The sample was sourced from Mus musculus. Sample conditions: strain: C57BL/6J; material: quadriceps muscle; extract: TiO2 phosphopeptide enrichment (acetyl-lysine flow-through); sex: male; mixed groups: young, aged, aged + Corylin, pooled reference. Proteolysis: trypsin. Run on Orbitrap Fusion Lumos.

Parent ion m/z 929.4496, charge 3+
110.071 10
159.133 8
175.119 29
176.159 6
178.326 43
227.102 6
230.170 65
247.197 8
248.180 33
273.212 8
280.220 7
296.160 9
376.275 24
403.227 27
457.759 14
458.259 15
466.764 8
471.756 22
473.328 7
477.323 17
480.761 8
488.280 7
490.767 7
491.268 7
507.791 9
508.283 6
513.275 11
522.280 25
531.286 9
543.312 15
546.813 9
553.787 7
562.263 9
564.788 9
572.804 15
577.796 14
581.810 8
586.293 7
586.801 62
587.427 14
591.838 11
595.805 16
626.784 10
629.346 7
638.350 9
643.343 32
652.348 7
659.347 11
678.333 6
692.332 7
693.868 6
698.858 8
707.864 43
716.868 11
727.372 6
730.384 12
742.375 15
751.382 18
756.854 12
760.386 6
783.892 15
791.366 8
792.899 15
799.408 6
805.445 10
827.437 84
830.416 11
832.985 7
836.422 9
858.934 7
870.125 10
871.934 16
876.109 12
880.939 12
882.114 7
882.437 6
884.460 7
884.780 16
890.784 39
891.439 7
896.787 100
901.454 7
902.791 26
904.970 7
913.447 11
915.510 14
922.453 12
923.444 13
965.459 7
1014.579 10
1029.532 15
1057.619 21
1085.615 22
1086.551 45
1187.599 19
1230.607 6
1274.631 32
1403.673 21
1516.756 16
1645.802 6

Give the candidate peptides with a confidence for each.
{"[TMT6plex]-K[TMT6plex]C[Methylthio]S[Phospho]HTELESTGTTPAGNALER": "confident, 98%"}

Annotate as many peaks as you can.
896.787,parent-H3PO4³⁺
827.437,y8
230.170,tag ion
586.801,b6-H3PO4²⁺
1086.551,y11
707.864,b8-H3PO4²⁺
643.343,b7-H3PO4²⁺
1274.631,y13
175.119,y1
403.227,b3-H3PO4²⁺
522.280,b5-H3PO4²⁺
471.756,b4-H3PO4²⁺
1403.673,y14
1187.599,y12
751.382,b9-H3PO4²⁺
1516.756,y15
1029.532,y10
587.427,b1
923.444,parent-H2O³⁺
756.854,b8²⁺
730.384,y7
880.939,b12-H3PO4²⁺
659.347,y6
830.416,b11-H3PO4²⁺
805.445,b3-H3PO4
110.071,imm. H
626.784,b6-H2O²⁺
562.263,b5-H2O²⁺
791.366,b9-H2O²⁺
692.332,b7²⁺
488.280,y4
1645.802,y16

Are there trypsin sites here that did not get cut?
It contains 1, located after K1.

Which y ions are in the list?
y1, y4, y6, y7, y8, y10, y11, y12, y13, y14, y15 and y16.

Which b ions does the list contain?
b1, b7 and b8.

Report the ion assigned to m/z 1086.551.
The m/z 1086.551 peak is y11, meaning the last 11 residues (GTTPAGNALER), charge 1+.